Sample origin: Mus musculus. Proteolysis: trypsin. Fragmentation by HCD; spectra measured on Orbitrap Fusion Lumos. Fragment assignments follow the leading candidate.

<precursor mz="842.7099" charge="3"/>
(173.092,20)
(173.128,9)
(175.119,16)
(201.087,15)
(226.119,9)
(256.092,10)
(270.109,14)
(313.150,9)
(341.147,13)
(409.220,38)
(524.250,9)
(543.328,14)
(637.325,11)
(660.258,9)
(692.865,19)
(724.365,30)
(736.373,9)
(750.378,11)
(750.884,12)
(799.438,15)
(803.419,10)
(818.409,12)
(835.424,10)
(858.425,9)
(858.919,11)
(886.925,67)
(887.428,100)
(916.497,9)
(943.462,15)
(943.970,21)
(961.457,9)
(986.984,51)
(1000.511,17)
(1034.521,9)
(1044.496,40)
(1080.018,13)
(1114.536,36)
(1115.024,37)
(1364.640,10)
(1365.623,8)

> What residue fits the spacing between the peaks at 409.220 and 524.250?
The gap amounts to 115.030; the matching residue is aspartate (D) at residue mass 115.027.

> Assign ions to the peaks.
a2 173.092
y1 175.119
b2 201.087
b3-H3PO4 270.109
b4-H3PO4 341.147
y3 409.220
y4 524.250
y5 637.325
y11++ 692.865
y6 724.365
y12++ 750.378
y12++ isotope 750.884
y15++ 886.925
y7 887.428
y16++ 943.462
y16++ isotope 943.970
y17++ 986.984
y8 1000.511
y18++ 1044.496
y19++ 1080.018
y20-H3PO4++ 1114.536

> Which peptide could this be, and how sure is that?
AES[Phospho]ADSLGSEDRDLLYSIDAYR (prob. 99%)

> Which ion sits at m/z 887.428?
That's y7 at m/z 887.428, in other words the last 7 residues (YSIDAYR), charge 1+.